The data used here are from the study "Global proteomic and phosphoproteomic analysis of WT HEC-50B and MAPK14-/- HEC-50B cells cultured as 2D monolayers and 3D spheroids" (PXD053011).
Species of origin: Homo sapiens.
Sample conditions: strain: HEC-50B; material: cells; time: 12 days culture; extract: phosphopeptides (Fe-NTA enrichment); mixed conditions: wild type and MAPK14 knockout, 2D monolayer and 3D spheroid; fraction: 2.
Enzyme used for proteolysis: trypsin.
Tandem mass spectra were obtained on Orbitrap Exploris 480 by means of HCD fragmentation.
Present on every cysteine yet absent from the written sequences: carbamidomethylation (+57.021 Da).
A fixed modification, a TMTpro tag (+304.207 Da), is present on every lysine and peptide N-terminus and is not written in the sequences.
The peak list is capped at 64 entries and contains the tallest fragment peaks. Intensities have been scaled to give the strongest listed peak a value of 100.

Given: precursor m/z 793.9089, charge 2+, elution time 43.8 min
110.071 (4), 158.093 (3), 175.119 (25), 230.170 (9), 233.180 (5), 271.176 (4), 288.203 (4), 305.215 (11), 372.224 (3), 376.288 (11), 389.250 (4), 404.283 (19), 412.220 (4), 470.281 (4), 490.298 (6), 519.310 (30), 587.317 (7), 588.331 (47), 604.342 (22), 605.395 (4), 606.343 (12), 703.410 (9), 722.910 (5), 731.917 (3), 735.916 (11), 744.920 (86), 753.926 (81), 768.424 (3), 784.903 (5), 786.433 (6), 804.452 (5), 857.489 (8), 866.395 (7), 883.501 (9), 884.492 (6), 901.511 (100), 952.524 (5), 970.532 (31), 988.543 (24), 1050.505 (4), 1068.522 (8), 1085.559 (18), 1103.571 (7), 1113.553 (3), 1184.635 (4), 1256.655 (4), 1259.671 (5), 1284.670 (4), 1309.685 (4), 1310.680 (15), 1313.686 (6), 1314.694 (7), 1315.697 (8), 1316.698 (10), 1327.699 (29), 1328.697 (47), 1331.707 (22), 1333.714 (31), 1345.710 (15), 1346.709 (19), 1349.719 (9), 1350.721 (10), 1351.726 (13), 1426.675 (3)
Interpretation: VDS[+79.9663]PTVNTTLR (firm)
Molecular formula: C58[13C]7H113N16[15N]2O25P
Explained intensity: 51%
Order not shown by the fragments: none
Ions assigned:
y8+	901.511
prec-H3PO4++	744.920
b3-H3PO4+	588.331
y9-H3PO4+	970.532
b2+	519.310
y1+	175.119
y5+	604.342
b1+	404.283
y10-H3PO4+	1085.559
cleaved tag	305.215
a1+	376.288
y6+	703.410
y8-H2O+	883.501
y5-NH3+	587.317
b5-H2O+	866.395
y4+	490.298
y8-NH3+	884.492
b5-H3PO4+	786.433
prec-H2O++	784.903
y7+	804.452
y3+	389.250
y2-NH3+	271.176
y2+	288.203
y9-H2O+	1050.505
PTVN internal	412.220
y3-NH3+	372.224
y1-NH3+	158.093